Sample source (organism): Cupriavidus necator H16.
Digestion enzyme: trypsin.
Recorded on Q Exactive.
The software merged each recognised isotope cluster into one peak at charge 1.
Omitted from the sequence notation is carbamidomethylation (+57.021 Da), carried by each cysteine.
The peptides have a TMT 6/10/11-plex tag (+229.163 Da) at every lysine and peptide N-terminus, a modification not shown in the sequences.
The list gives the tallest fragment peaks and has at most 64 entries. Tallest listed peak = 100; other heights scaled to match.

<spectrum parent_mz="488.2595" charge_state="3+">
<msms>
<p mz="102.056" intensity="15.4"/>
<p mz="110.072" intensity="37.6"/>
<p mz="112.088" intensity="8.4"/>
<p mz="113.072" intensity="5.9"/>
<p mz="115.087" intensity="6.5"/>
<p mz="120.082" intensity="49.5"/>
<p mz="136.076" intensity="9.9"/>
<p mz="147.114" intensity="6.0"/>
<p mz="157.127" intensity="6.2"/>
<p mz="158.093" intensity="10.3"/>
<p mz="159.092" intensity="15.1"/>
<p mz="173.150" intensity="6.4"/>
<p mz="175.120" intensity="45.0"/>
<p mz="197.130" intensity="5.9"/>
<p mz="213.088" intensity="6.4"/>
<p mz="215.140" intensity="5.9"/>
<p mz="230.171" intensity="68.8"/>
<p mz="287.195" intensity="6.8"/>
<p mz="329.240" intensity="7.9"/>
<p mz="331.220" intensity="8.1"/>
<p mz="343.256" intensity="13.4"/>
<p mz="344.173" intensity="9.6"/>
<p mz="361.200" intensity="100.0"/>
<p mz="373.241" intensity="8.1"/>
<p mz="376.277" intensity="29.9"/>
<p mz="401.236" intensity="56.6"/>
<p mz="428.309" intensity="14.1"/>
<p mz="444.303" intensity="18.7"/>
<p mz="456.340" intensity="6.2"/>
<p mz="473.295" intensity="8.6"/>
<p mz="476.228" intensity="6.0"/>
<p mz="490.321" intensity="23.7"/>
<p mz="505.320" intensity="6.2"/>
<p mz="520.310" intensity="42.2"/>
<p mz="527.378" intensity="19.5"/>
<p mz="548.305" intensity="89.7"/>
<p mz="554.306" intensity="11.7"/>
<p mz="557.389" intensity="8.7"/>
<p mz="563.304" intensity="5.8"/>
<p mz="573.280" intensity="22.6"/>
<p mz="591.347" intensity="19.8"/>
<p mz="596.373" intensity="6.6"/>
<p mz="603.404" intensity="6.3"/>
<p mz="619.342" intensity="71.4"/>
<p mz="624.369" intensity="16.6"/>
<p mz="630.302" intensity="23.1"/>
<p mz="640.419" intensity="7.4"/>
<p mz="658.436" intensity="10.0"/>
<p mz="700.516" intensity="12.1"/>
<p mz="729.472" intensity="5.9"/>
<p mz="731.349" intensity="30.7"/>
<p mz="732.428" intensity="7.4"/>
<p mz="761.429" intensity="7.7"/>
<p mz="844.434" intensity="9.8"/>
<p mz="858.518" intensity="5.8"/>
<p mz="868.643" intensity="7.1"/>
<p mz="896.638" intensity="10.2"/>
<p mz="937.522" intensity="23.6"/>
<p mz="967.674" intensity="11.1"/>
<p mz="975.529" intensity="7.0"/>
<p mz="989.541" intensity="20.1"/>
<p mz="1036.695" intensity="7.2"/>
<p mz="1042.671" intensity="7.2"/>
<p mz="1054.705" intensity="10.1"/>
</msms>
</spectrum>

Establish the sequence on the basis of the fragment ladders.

The uncharged mass of the precursor at m/z 488.2595 (3+) is 1461.757 Da.

y ions in order from the C-terminus, measured from water plus a proton (19.018):
y1 175.120: +156.102 = R
y2 361.200: +186.080 = W
y3 476.228: +115.028 = D
y4 573.280: +97.052 = P
y5 630.302: +57.022 = G
y6 731.349: +101.047 = T
y7 844.434: +113.085 = L/I
MH+ minus the last y ion: 618.33 = a stretch that the mass alone does not identify

b ladder from the N-terminus, baseline proton = 1.007:
b1 287.195: +286.188 = G with the terminal +229.16
b2 401.236: +114.041 = N
b3 548.305: +147.069 = F
b4 619.342: +71.037 = A
b5 732.428: +113.086 = L/I

The match is GNFAITGPDWR (calculated mass 1461.757 Da). Note that the steps do not separate L from I.

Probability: 99%
Assignments:
112.088  Imm-R-NH3
120.082  Imm-F
158.093  y1-NH3
159.092  Imm-W
175.120  y1
197.130  internal IT-H2O
213.088  internal PD
215.140  internal IT
230.171  intact tag
287.195  b1
344.173  y2-NH3
361.200  y2
373.241  a2
401.236  b2
476.228  y3
520.310  a3
548.305  b3
573.280  y4
591.347  a4
619.342  b4
630.302  y5
731.349  y6
732.428  b5
844.434  y7